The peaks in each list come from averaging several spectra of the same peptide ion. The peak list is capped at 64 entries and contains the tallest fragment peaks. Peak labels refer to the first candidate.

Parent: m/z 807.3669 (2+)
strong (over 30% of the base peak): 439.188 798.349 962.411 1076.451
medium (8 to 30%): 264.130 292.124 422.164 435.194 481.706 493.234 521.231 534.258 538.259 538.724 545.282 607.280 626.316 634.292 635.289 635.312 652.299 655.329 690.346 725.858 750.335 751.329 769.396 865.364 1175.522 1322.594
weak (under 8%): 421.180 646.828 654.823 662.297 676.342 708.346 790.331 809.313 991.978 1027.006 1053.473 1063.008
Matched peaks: 435.194: y3 +C(cam)QK, 534.258: y4 +V, 635.312: y5 +T, 750.335: y6 +D, 865.364: y7 +D, 962.411: y8 +P, 481.706: y8(2+), 1076.451: y9 +N, 538.724: y9(2+), 1175.522: y10 +V, 1322.594: y11 +F, 292.124: b2 +QY, 439.188: b3 +F, 538.259: b4 +V, 652.299: b5 +N, 421.180: b3-18, 422.164: b3-17, 521.231: b4-17, 634.292: b5-18, 264.130: a2, 798.349: p-18(2+), 751.329: y6 isotope
ID: QYFVNPDDTVC(cam)QK
Probability: 99%
Elemental formula: C70H104N18O24S | Share of listed intensity explained: 73% | Bond coverage: 9 of 12

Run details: Taxonomy: Zea mays. Fragmentation: CID.